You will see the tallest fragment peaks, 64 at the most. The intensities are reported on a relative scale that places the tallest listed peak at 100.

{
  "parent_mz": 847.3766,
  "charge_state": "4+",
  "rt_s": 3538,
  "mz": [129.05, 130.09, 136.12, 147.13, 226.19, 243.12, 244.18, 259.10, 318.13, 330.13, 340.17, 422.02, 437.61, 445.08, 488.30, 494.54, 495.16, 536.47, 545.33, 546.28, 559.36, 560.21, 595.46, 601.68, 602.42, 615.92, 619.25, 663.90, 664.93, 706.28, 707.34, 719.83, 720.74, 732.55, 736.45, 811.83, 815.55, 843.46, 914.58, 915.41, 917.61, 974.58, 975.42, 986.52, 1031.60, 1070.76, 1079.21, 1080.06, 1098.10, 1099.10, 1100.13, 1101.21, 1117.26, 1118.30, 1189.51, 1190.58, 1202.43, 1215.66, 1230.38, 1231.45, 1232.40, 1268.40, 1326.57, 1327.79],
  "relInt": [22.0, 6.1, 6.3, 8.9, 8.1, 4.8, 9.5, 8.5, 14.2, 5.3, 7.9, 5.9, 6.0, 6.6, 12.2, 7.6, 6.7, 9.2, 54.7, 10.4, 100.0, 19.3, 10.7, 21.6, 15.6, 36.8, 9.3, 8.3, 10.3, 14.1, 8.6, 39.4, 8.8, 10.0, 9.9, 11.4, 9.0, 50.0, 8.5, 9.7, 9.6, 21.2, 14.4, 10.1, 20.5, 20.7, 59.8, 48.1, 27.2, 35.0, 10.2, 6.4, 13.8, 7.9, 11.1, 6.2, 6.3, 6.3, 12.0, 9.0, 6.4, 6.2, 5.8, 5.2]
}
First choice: SGNADVYENEIPGGQYTNLHFQAHSMGLGNK, carrying a calcium ion in place of two protons (+37.947 Da) at an undetermined site - 0.90
Peak assignments: y(1) +K 147.13 | y(3) +GN 318.13 | y(5) +GL 488.30 | y(6) +M 619.25 | y(7) +S 706.28 | y(8) +H 843.46 | y(8)(2+) 422.02 | y(11) +FQA 1189.51 | y(11)(2+) 595.46 | y(12) +H 1326.57 | y(12)(2+) 663.90 | y(20)(2+) 1079.21 | y(20)(3+) 719.83 | b(3) +SGN 259.10 | b(4) +A 330.13 | b(5) +D 445.08 | b(8)(2+) +VYE[+37.9469] 437.61 | b(10) +NE 1117.26 | b(10)(2+) 559.36 | b(11) +I 1230.38 | b(11)(2+) 615.92 | b(18)(2+) 974.58 | b(20)(2+) +LH 1099.10 | y(1)-H2O 129.05 | y(2)-H2O 243.12 | a(11) 1202.43 | immonium Y 136.12 | b(10) isotope 1118.30 | y(11) isotope 1190.58 | b(11) isotope 1231.45

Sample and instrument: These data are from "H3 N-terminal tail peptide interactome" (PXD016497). The sample was obtained from Xenopus laevis. Sample details: material: egg extract; extract: biotinylated H3.3 N-terminal tail peptide pull-down, streptavidin beads. The digest was prepared with trypsin. The peptide ions were fragmented by HCD; the mass spectrometer was Orbitrap Fusion. MS2 resolution: low (0.5 m/z tolerance).